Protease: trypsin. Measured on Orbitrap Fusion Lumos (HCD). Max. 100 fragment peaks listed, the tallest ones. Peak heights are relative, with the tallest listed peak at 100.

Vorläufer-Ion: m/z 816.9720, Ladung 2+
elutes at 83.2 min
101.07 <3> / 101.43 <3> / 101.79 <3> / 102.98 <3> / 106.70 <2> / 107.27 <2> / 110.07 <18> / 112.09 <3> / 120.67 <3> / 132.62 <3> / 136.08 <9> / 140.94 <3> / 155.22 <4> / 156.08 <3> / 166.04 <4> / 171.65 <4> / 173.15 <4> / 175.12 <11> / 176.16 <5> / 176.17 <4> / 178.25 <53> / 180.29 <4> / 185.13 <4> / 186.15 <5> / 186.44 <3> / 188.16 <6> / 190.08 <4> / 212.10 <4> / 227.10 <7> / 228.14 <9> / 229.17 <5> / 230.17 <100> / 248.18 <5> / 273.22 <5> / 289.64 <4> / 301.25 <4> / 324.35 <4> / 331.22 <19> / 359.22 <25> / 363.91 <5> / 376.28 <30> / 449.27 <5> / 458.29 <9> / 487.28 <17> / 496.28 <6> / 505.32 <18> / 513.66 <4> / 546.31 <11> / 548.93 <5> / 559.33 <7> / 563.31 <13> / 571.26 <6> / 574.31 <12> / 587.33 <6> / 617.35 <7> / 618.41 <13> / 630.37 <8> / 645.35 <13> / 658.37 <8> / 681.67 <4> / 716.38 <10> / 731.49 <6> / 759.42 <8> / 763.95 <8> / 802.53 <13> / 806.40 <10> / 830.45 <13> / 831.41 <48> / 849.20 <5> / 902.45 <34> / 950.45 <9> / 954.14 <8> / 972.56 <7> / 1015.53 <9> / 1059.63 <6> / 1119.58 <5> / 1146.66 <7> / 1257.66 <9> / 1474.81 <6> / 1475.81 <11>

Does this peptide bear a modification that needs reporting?
Yes, the peptide has a TMT 6/10/11-plex tag on the N-terminus and a TMT 6/10/11-plex tag on K11.

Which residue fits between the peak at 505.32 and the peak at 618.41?
For a gap of 113.09, the match is leucine or isoleucine (L/I), with residue mass 113.08.

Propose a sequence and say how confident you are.
(+229.16)-EQSAADAILEK(+229.16) - 99%

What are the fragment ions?
376.28 = y1, 505.32 = y2, 618.41 = y3, 731.49 = y4, 802.53 = y5, 1059.63 = y8, 1146.66 = y9, 359.22 = b1, 487.28 = b2, 574.31 = b3, 645.35 = b4, 716.38 = b5, 831.41 = b6, 902.45 = b7, 1015.53 = b8, 1257.66 = b10, 331.22 = a1, 546.31 = a3, 617.35 = a4, 101.07 = immonium Q, 230.17 = whole tag

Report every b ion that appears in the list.
b1, b2, b3, b4, b5, b6, b7, b8 and b10.